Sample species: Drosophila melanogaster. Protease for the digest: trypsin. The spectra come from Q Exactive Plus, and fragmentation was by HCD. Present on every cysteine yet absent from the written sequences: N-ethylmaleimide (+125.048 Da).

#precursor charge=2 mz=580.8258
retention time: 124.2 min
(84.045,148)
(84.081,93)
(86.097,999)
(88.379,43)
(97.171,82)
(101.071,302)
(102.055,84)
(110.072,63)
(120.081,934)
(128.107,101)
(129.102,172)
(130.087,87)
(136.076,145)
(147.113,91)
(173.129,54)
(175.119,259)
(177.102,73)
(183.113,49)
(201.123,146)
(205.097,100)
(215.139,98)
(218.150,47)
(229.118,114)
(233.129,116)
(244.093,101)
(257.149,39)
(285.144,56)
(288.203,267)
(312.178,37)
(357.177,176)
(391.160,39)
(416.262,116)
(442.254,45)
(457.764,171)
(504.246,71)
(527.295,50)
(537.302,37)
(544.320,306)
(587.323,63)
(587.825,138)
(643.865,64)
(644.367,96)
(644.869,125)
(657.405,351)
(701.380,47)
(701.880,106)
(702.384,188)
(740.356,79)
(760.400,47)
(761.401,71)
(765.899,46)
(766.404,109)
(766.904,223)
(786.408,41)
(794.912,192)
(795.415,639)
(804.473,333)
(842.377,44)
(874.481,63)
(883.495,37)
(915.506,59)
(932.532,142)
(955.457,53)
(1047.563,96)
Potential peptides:
  LDQFIQQLR, probability 99%
Modified residues: none
Calculated mass: 1159.6350 Da
Error: +1.8 ppm
Cleavages seen: 8 of 8
Protein's organism: Drosophila melanogaster
Precursor neutral mass: 1159.637 Da
Order not fixed by the main ion series: none
Peak labels: 84.045 (Q-17 immonium) | 86.097 (L/I immonium) | 101.071 (Q immonium) | 120.081 (F immonium) | 175.119 (y1) | 201.123 (a2) | 229.118 (b2) | 244.093 (internal DQ) | 288.203 (y2) | 357.177 (b3) | 391.160 (internal DQF) | 416.262 (y3) | 504.246 (b4) | 527.295 (y4-17) | 544.320 (y4) | 657.405 (y5) | 804.473 (y6) | 915.506 (y7-17) | 932.532 (y7) | 1047.563 (y8)